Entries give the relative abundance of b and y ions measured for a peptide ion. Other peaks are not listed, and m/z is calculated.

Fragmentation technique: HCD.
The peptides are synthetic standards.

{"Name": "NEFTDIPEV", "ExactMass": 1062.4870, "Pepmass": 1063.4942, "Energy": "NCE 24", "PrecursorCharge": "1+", "peakList": {"244.093": [60, "b2"],"344.182": [360, "y3"],"391.161": [110, "b3"],"457.266": [60, "y4"],"492.209": [70, "b4"],"607.236": [550, "b5"],"720.320": [1000, "b6"]}}

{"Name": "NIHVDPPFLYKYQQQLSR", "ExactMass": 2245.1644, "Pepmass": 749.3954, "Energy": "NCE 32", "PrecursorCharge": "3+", "peakList": {"175.119": [130, "y1"],"228.134": [50, "b2"],"262.151": [60, "y2"],"338.674": [20, "b6++"],"365.193": [370, "b3"],"375.235": [50, "y3"],"387.201": [80, "b7++"],"464.262": [100, "b4"],"503.294": [80, "y4"],"517.277": [30, "b9++"],"525.788": [90, "y8++"],"579.289": [260, "b5"],"607.320": [70, "y9++"],"631.352": [140, "y5"],"663.862": [20, "y10++"],"676.341": [70, "b6"],"737.396": [30, "y11++"],"744.388": [50, "b12++"],"759.411": [240, "y6"],"785.922": [100, "y12++"],"834.449": [1000, "y13++"],"891.962": [60, "y14++"],"920.462": [110, "b8"],"922.474": [560, "y7"],"941.497": [40, "y15++"],"1010.026": [50, "y16++"],"1033.547": [80, "b9"],"1050.569": [200, "y8"],"1196.610": [50, "b10"],"1213.632": [170, "y9"],"1326.716": [40, "y10"],"1473.785": [30, "y11"],"1570.838": [30, "y12"],"1667.890": [30, "y13"]}}

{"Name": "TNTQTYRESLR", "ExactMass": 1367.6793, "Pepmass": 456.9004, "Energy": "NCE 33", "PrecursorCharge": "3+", "peakList": {"175.119": [250, "y1"],"216.098": [140, "b2"],"288.203": [20, "y2"],"317.146": [30, "b3"],"330.693": [60, "y5++"],"375.235": [110, "y3"],"412.225": [110, "y6++"],"462.749": [400, "y7++"],"504.278": [80, "y4"],"526.778": [330, "y8++"],"577.302": [1000, "y9++"],"634.323": [480, "y10++"]}}

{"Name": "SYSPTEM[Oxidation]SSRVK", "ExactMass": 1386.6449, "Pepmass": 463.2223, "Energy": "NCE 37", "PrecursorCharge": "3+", "peakList": {"147.113": [273, "y1"],"245.161": [11, "y4++"],"246.181": [102, "y2"],"251.103": [1000, "b2"],"288.677": [45, "y5++"],"338.135": [125, "b3"],"362.195": [102, "y6++"],"402.282": [102, "y3"],"426.716": [91, "y7++"],"477.240": [295, "y8++"],"489.314": [352, "y4"],"525.766": [773, "y9++"],"569.282": [330, "y10++"],"576.346": [1000, "y5"],"723.382": [557, "y6"],"852.424": [534, "y7"],"953.472": [545, "y8"],"1050.525": [23, "y9"]}}